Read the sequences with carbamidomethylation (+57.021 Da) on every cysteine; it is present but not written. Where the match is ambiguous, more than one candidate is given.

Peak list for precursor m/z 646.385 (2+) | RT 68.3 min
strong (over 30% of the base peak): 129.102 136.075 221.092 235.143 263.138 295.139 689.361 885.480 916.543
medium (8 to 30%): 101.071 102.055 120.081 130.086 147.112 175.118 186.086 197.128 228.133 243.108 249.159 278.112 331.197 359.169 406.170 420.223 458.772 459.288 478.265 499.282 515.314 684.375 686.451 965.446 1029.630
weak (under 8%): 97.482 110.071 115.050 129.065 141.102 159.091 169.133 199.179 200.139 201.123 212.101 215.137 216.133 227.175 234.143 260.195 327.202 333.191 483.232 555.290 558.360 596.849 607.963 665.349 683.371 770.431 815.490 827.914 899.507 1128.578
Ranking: {"VYITEKVAQIK": "99%"}
Formula: C60H102N14O17
Monoisotopic mass: 1290.7547 Da
Backbone bonds with an ion: 9 of 10
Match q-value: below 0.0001
Protein match: Scinderin (Scin, Q60604)
Species: Mus musculus
Neutral mass: 1290.755 Da
Order not shown by the fragments: A8-Q9
Annotated peaks: y1 = 147.11, y2 = 260.20, y4 = 459.29, y5 = 558.36, y6 = 686.45, y7 = 815.49, y8 = 916.54, y8^2 = 458.77, y9 = 1029.63, y9^2 = 515.31, y10^2 = 596.85, b2 = 263.14, y1-H2O = 129.10, y1-NH3 = 130.09, y8-NH3 = 899.51, a2 = 235.14, immonium Q = 101.07, immonium E = 102.06, immonium Y = 136.08
Likely interfering peptide: YGGQPVPNFPSK (2+, m/z 645.83): b2 = 221.09, y2 = 234.14, b3 = 278.11, y3 = 331.20, b4 = 406.17, y4 = 478.27, y6 = 689.36, y8 = 885.48

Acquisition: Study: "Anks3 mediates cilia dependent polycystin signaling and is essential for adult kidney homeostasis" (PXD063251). Organism of origin: Mus musculus. The sample was digested using trypsin. Data acquired on Q Exactive Plus.